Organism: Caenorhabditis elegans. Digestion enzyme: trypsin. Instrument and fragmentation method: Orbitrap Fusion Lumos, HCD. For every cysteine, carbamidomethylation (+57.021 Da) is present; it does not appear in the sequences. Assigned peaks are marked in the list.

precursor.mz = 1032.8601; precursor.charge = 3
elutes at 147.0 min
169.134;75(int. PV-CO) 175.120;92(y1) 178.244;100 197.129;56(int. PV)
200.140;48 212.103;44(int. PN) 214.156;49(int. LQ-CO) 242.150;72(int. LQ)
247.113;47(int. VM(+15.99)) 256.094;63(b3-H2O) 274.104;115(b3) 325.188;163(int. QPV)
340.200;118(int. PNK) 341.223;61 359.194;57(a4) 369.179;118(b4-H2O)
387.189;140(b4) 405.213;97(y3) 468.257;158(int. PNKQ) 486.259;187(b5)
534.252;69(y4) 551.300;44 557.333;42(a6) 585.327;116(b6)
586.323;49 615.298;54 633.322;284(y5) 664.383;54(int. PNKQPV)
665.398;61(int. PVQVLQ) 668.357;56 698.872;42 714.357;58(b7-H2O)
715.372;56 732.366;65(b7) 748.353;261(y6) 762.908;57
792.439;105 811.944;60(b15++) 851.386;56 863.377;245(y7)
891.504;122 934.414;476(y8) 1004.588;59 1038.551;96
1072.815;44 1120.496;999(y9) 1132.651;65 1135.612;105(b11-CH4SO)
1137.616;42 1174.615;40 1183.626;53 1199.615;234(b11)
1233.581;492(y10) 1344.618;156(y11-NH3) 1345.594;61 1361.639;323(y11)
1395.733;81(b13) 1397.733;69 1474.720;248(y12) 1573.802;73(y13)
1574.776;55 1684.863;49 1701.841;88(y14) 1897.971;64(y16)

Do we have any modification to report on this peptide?
Affirmative: oxidation on M7.

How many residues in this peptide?
27 residues long.

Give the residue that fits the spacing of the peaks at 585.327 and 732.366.
Difference 147.039, in line with methionine (M) with oxidation (residue mass 147.035).

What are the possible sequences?
1. GDTLVVM(+15.99)PNKQPVQVLQIWADDVETER, high, 99%

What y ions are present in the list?
y1, y3, y4, y5, y6, y7, y8, y9, y10, y11, y12, y13, y14 and y16.